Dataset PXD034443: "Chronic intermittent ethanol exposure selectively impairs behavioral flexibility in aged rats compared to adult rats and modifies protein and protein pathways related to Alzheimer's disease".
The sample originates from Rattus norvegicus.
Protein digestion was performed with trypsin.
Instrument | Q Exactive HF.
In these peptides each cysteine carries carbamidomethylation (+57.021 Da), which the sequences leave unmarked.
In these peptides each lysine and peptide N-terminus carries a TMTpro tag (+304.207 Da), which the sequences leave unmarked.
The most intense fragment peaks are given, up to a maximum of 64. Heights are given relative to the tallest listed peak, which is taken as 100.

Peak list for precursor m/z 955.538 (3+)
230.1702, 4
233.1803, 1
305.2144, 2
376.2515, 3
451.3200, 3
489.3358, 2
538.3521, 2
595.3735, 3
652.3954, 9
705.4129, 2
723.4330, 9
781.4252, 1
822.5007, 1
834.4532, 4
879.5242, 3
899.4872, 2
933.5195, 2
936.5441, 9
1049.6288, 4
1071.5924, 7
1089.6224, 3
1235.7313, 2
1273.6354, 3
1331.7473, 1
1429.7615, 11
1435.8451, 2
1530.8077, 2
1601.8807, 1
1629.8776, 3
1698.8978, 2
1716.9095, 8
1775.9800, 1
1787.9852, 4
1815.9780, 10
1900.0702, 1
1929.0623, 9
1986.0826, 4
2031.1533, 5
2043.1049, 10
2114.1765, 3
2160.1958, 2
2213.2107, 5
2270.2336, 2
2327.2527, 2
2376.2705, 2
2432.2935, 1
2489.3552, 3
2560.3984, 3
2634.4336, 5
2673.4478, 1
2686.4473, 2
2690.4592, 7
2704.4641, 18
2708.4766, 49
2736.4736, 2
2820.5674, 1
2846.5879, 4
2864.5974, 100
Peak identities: 451.3200 y1 +K; 538.3521 y2 +S; 595.3735 y3 +G; 652.3954 y4 +G; 723.4330 y5 +A; 822.5007 y6 +V; 879.5242 y7 +G; 936.5441 y8 +G; 1049.6288 y9 +I; 1235.7313 y11 +SV; 1435.8451 y13 +TV; 1775.9800 y16 +PQD; 2031.1533 y18 +VR; 2160.1958 y19 +E; 2376.2705 y21 +SE; 2489.3552 y22 +L; 376.2515 b1 +A; 489.3358 b2 +L; 705.4129 b4 +SE; 834.4532 b5 +E; 933.5195 b6 +V; 1089.6224 b7 +R; 1429.7615 b10 +PQD; 1530.8077 b11 +T; 1629.8776 b12 +V; 1716.9095 b13 +S; 1815.9780 b14 +V; 1929.0623 b15 +I; 1986.0826 b16 +G; 2043.1049 b17 +G; 1071.5924 b18++ +V; 2213.2107 b19 +A; 2270.2336 b20 +G; 2327.2527 b21 +G; 1698.8978 b13-H2O; 899.4872 b14-H2O++; 1601.8807 a12; 1787.9852 a14; 2864.5974 p; 305.2144 cleaved tag
Hits:
#1 ALSEEVRPQDTVSVIGGVAGGSK: confident
Modifications: only the fixed ones
Share of listed intensity explained: 71%
Cleavages seen: 19 of 22
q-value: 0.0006
Protein: Aminopeptidase (Npepps, F1M9V7)